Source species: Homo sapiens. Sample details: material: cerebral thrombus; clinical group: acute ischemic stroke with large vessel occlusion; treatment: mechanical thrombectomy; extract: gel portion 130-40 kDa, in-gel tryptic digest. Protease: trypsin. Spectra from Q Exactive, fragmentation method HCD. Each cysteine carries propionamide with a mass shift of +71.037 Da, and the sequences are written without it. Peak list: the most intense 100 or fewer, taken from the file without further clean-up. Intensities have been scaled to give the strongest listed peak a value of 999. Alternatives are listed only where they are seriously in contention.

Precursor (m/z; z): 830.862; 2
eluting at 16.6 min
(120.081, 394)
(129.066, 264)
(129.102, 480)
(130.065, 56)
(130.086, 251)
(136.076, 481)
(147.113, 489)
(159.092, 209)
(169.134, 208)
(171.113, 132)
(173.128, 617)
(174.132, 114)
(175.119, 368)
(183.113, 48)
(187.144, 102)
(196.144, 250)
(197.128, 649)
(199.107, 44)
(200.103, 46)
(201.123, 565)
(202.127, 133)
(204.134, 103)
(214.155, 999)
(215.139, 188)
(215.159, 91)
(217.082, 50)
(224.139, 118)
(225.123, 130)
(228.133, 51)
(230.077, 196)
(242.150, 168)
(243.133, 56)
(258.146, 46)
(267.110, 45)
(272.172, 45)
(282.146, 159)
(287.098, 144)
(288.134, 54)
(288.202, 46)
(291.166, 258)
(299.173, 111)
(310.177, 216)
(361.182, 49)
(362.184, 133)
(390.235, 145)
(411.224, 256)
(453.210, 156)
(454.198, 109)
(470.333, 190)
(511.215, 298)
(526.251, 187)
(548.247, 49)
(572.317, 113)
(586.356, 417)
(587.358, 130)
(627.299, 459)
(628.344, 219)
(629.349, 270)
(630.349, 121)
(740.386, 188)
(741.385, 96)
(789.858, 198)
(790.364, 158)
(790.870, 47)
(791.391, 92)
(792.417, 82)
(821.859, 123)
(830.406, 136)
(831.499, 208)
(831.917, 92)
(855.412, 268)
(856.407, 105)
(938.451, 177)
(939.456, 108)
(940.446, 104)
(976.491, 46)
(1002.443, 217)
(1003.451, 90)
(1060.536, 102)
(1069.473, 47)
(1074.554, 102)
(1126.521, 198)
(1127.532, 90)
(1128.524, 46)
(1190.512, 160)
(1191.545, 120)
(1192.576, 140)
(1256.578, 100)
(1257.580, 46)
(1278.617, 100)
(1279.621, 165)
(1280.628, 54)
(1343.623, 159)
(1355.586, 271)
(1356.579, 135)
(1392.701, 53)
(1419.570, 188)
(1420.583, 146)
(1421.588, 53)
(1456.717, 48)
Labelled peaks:
147.113  y1
310.177  y2
411.224  y3
526.251  y4
627.299  y5
740.386  y6
855.412  y7
1002.443  y8
1190.512  y10
1419.570  y13
242.150  b2
299.173  b3
129.102  y1-H2O
130.086  y1-NH3
938.451  y8-CH4SO
1355.586  y13-CH4SO
224.139  b2-H2O
225.123  b2-NH3
282.146  b3-NH3
453.210  b5-H2O
454.198  b5-NH3
511.215  b6-NH3
214.155  a2
821.859  parent-H2O++
228.133  internal IGG
230.077  internal GGD
287.098  internal GGDG
136.076  Imm-Y
215.159  a2 M+1
741.385  y6 M+1
939.456  y8-CH4SO M+1
1003.451  y8 M+1
1356.579  y13-CH4SO M+1
1420.583  y13 M+1
1421.588  y13 M+2
ID: QIGGDGMM(+15.99)DITDTYK
Match probability: 0.99
Lower-ranked matches: none found
Molecular formula: C68H109N17O27S2
Calculated mass: 1659.7120 Da
Source protein: Coagulation factor XIII A chain (F13A1, P00488)
Protein positions: 469-483
Species: Homo sapiens